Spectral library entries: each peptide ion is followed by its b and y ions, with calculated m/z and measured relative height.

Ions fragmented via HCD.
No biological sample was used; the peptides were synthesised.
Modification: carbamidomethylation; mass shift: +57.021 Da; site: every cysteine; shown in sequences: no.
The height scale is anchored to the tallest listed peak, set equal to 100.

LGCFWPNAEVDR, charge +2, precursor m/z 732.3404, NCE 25
175.119 3 y1; 290.146 2 y2; 331.143 18 b3; 389.214 2 y3; 478.212 6 b4; 493.738 3 y8++; 518.257 3 y4; 589.294 2 y5; 647.288 5 y10++; 664.291 17 b5;
675.798 1 y11++; 703.337 4 y6; 761.344 1 b6; 800.390 100 y7; 986.469 26 y8; 1133.537 13 y9; 1350.590 2 y11

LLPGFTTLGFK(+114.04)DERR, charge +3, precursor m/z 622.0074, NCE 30
166.114 2 y2++; 175.119 3 y1; 227.175 7 b2; 230.635 2 y3++; 331.220 1 y2; 460.263 1 y3; 511.262 5 y7++; 567.804 3 y8++; 618.328 7 y9++; 668.852 16 y10++;
742.386 17 y11++; 770.897 45 y12++; 819.423 100 y13++; 875.965 1 y14++

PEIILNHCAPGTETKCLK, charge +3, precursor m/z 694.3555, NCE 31
147.113 16 y1; 227.103 100 b2; 260.197 5 y2; 340.187 44 b3; 409.232 8 b7++; 420.228 20 y3; 440.234 1 y7++; 453.271 13 b4; 468.745 2 y8++; 489.247 22 b8++;
517.271 28 y9++; 524.766 8 b9++; 548.323 8 y4; 552.790 2 y10++; 566.355 4 b5; 573.292 1 b10++; 632.805 3 y11++; 649.370 14 y5; 680.398 6 b6; 701.334 16 y12++;
758.356 12 y13++; 767.372 1 b14++; 778.413 7 y6; 814.898 14 y14++; 817.457 6 b7; 871.440 21 y15++; 879.460 6 y7; 911.435 2 b16++; 927.982 23 y16++; 936.482 12 y8;
977.487 5 b8; 992.503 12 y17++; 1033.535 62 y9; 1048.524 8 b9; 1104.572 18 y10; 1264.602 11 y11; 1401.661 2 y12; 1515.704 2 y13

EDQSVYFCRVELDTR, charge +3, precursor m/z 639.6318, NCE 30
175.119 2 y1; 245.077 3 b2; 276.167 80 y2; 373.135 3 b3; 444.749 3 y7++; 460.167 2 b4; 504.278 4 y4; 524.764 11 y8++; 598.298 28 y9++; 633.320 3 y5;
679.830 100 y10++; 729.364 28 y11++; 732.389 2 y6; 772.880 51 y12++; 836.909 14 y13++; 894.423 5 y14++

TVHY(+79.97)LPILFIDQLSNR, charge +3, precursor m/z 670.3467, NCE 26
175.119 4 y1; 289.162 8 y2; 309.172 2 y5++; 338.182 1 b3; 376.194 39 y3; 396.178 17 b6++; 423.227 8 y7++; 452.720 22 b7++; 489.278 29 y4; 496.762 13 y8++;
509.262 31 b8++; 553.304 8 y9++; 581.212 5 b4; 582.796 35 b9++; 617.337 29 y5; 639.338 6 b10++; 694.296 37 b5; 696.852 3 b11++; 732.363 100 y6; 791.349 7 b6;
817.423 6 b13++; 845.448 51 y7; 904.433 60 b7; 992.516 43 y8; 1017.517 57 b8; 1105.600 11 y9; 1164.585 32 b9; 1277.669 2 b10; 1392.696 2 b11

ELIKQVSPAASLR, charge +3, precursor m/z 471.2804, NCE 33
175.119 9 y1; 243.134 7 b2; 288.203 2 y2; 307.685 32 y6++; 351.201 3 y7++; 356.224 4 b6++; 375.235 9 y3; 446.272 37 y4; 484.313 2 b4; 517.309 43 y5;
528.812 2 y10++; 612.372 8 b5; 614.362 100 y6; 701.394 10 y7; 711.440 5 b6; 798.472 2 b7; 800.462 4 y8; 928.521 4 y9

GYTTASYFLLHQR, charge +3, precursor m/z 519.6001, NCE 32
175.119 20 y1; 220.622 12 y3++; 221.092 38 b2; 277.164 11 y4++; 303.178 36 y2; 322.140 16 b3; 333.706 8 y5++; 407.240 21 y6++; 440.236 100 y3; 488.772 19 y7++;
532.288 41 y8++; 553.320 87 y4; 567.806 50 y9++; 618.330 30 y10++; 666.405 71 y5; 668.854 29 y11++; 813.473 58 y6; 976.536 21 y7; 1063.568 25 y8; 1134.605 16 y9

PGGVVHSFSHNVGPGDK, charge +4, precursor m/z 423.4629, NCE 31
147.113 34 y1; 155.081 19 b2; 208.611 7 y4++; 212.103 21 b3; 262.140 18 y2; 274.153 29 b6++; 286.656 1 y6++; 311.171 52 b4; 317.669 10 b7++; 319.161 15 y3;
335.835 21 b10+++; 373.849 64 b11+++; 391.203 4 b8++; 406.872 3 b12+++; 410.240 32 b5; 412.206 13 y8++; 416.214 52 y4; 425.879 8 b13+++; 427.871 8 y12+++; 434.719 11 b9++;
455.723 12 y9++; 460.893 4 y13+++; 473.235 100 y5; 493.916 1 y14+++; 503.249 31 b10++; 512.923 3 y15+++; 515.580 2 b16+++; 529.257 5 y10++; 531.930 14 y16+++; 547.299 8 b6;
560.270 18 b11++; 572.304 25 y6; 572.773 21 y11++; 609.804 2 b12++; 638.315 5 b13++; 641.302 12 y12++; 686.347 16 y7; 690.836 3 y13++; 781.399 3 b8; 823.406 4 y8;
868.431 7 b9; 910.438 4 y9; 1057.506 2 y10; 1144.538 2 y11

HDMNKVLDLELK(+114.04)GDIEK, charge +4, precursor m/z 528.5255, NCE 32
147.113 27 y1; 253.093 18 b2; 276.155 15 y2; 363.174 17 b6++; 384.134 8 b3; 389.239 18 y3; 402.217 8 y6++; 419.716 11 b7++; 458.759 10 y7++; 477.229 25 b8++;
498.177 13 b4; 504.266 10 y4; 533.771 19 b9++; 561.288 100 y5; 579.822 3 y9++; 598.292 25 b10++; 626.271 24 b5; 654.834 22 b11++; 693.877 4 y11++; 725.340 7 b6;
803.426 24 y6; 804.414 10 b13++; 838.424 7 b7; 916.510 12 y7; 953.451 5 b8; 1045.552 5 y8; 1066.535 3 b9; 1195.578 4 b10

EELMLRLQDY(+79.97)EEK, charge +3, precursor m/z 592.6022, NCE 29
147.113 9 y1; 259.092 10 b2; 276.155 7 y2; 372.177 2 b3; 564.790 5 b9++; 580.753 42 y8++; 637.295 94 y9++; 648.228 11 y4; 702.815 100 y10++; 759.357 71 y11++;
763.255 10 y5; 823.878 6 y12++; 891.313 2 y6; 1004.397 5 y7

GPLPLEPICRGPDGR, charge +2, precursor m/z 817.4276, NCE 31
155.081 16 b2; 175.119 5 y1; 232.140 100 y2; 268.166 5 b3; 365.218 2 b4; 444.220 2 y4; 478.302 2 b5; 501.242 9 y5; 514.259 24 y9++; 578.780 2 y10++;
607.345 6 b6; 683.848 47 y12++; 740.390 4 y13++; 788.917 4 y14++; 1027.510 9 y9; 1133.614 4 b10; 1190.635 2 b11; 1269.637 1 y11; 1366.690 3 y12; 1402.715 57 b13;
1459.736 2 b14

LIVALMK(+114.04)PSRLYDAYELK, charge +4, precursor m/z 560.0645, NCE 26
147.113 2 y1; 227.175 23 b2; 260.197 6 y2; 326.244 4 b3; 397.281 7 b4; 442.275 1 b7++; 452.238 7 y11+++; 510.365 5 b5; 532.951 5 y12+++; 552.303 2 y4;
576.631 9 y13+++; 614.326 22 y14+++; 623.340 4 y5; 629.327 2 y10++; 638.005 12 y15+++; 641.405 4 b6; 671.028 56 y16+++; 677.854 100 y11++; 708.722 8 y17+++; 738.367 3 y6;
798.923 21 y12++; 864.443 25 y13++; 901.430 1 y7; 920.985 24 y14++; 956.503 19 y15++

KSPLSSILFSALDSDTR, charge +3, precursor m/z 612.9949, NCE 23
175.119 2 y1; 216.134 3 b2; 276.167 17 y2; 353.672 11 y6++; 357.213 6 b7++; 389.190 5 y7++; 391.194 7 y3; 413.755 14 b8++; 426.271 2 b4; 432.707 9 y8++;
478.226 27 y4; 487.289 13 b9++; 506.241 18 y9++; 513.303 3 b5; 530.805 16 b10++; 562.783 3 y10++; 566.324 11 b11++; 593.253 100 y5; 600.335 6 b6; 622.866 7 b12++;
680.380 6 b13++; 706.337 81 y6; 713.419 33 b7; 723.896 2 b14++; 777.374 31 y7; 826.503 50 b8; 864.406 42 y8; 973.572 16 b9; 1011.474 22 y9; 1060.604 7 b10;
1124.558 2 y10; 1131.641 17 b11